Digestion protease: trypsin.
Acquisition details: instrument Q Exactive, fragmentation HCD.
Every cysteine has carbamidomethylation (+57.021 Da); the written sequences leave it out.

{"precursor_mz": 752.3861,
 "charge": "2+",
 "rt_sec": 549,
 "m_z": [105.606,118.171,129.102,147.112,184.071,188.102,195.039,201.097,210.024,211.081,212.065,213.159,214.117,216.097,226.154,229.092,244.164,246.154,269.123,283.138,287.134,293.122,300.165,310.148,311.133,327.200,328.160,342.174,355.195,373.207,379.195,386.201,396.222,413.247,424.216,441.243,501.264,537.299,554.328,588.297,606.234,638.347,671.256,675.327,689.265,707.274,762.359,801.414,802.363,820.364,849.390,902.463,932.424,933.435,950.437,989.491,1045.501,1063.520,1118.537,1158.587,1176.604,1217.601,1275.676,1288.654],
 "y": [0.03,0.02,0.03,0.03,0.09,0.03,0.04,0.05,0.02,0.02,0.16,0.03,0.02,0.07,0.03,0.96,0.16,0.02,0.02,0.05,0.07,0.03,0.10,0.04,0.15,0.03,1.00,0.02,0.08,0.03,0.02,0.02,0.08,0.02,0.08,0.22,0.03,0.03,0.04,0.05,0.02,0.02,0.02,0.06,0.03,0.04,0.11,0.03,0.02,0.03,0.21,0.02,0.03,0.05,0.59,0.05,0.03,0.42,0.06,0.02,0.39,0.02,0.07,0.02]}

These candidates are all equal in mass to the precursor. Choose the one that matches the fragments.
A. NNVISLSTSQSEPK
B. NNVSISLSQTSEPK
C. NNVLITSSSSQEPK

Candidate C, NNVLITSSSSQEPK.

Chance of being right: 0.99
Fragment annotation:
* 129.102 = y1-H2O+
* 147.112 = y1+
* 188.102 = int. SQ-CO
* 201.097 = a2+
* 211.081 = b2-H2O+
* 212.065 = b2-NH3+
* 213.159 = int. VL
* 214.117 = int. NV
* 216.097 = int. SQ
* 226.154 = y2-H2O+
* 229.092 = b2+
* 244.164 = y2+
* 300.165 = a3+
* 310.148 = b3-H2O+
* 311.133 = b3-NH3+
* 327.200 = int. NVL
* 328.160 = b3+
* 355.195 = y3-H2O+
* 373.207 = y3+
* 413.247 = a4+
* 424.216 = b4-NH3+
* 441.243 = b4+
* 501.264 = y4+
* 537.299 = b5-NH3+
* 554.328 = b5+
* 588.297 = y5+
* 675.327 = y6+
* 762.359 = y7+
* 849.390 = y8+
* 932.424 = y9-H2O+
* 950.437 = y9+
* 1045.501 = y10-H2O+
* 1063.520 = y10+
* 1158.587 = y11-H2O+
* 1176.604 = y11+
* 1275.676 = y12+